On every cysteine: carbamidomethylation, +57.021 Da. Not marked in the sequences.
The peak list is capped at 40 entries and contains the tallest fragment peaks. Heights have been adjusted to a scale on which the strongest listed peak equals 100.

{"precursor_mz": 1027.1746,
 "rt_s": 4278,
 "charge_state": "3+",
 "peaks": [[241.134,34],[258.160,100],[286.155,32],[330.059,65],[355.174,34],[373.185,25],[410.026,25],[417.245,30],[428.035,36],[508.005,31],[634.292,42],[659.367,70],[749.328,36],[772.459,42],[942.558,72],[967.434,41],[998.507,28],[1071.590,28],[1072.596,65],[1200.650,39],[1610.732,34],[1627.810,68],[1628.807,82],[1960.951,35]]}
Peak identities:
- a2, 258.160
- b2, 286.155
- b3-H2O, 355.174
- b3, 373.185
- y3, 417.245
- y5, 659.367
- y6, 772.459
- y8, 942.558
- y9, 1071.590
- y10, 1200.650
- y14, 1627.810
- y14+i, 1628.807
- y17, 1960.951
Call: WVSLPGEGGHVDFAPNSEEEGIILEELR
Match confidence: 90%
Molecular formula: C137H207N35O46
Error: +2.8 ppm
Cleavages seen: 10 of 27
Organism: Klebsiella pneumoniae
Measured neutral mass: 3078.502 Da
Residues the ladder does not order: W1-V2, L4-V11, D12-A14, P15-E18, G21-I22, L24-E25, E26-R28

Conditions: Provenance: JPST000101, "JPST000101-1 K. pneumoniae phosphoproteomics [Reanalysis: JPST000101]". The sample under study is from Klebsiella pneumoniae. Recorded for this sample: extract: phosphopeptide enrichment. Enzyme used for proteolysis: trypsin. The measurements were made on TripleTOF 5600.